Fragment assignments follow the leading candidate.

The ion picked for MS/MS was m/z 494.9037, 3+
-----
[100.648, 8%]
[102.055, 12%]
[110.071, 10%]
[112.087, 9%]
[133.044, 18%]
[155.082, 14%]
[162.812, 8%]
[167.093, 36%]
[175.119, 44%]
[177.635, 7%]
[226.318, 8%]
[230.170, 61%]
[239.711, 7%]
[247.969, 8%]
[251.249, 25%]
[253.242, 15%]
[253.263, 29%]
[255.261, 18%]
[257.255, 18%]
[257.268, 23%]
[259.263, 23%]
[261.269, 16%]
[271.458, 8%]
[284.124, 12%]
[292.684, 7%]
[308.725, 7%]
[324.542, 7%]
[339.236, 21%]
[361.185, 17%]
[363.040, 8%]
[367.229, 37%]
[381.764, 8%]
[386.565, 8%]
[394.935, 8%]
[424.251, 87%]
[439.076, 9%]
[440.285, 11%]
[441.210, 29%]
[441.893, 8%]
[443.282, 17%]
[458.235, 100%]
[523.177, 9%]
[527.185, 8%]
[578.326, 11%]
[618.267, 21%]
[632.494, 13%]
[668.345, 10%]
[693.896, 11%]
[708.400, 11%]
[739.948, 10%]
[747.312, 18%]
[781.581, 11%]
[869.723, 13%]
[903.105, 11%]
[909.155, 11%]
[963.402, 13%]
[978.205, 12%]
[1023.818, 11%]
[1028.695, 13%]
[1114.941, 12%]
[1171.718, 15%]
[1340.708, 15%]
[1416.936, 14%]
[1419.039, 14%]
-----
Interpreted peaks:
458.235 → y4
424.251 → b2
230.170 → tag ion
175.119 → y1
367.229 → b1
441.210 → y4-NH3
339.236 → a1
618.267 → y5
747.312 → y6
133.044 → immonium C(cam)
361.185 → y3
102.055 → immonium E
284.124 → int. PGE
578.326 → b4
110.071 → immonium H
112.087 → immonium R-NH3
Peptide: (+229.16)-HGPGGTEC(+57.02)PGER
Probability: 99%
Mass error: +0.6 ppm | Backbone bonds with an ion: 8 of 11 | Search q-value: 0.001 | Organism: Mytilus galloprovincialis | Measured neutral mass: 1481.689 Da | Residues the ladder does not order: P3-G4, G5-T6, G10-E11

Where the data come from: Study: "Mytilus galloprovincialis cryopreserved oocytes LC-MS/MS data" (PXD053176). Sample source (organism): Mytilus galloprovincialis. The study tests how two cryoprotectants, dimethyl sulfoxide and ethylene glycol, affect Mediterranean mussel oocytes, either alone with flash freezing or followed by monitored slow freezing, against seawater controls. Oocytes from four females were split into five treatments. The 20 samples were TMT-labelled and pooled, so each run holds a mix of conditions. The sample: material: oocytes; multiplexed conditions: seawater control, DMSO 1.5 M, ethylene glycol 1.5 M, each cryoprotectant with flash freezing or monitored slow freezing; fraction: 1. The digestion used trypsin. Instrument | LTQ Orbitrap Elite.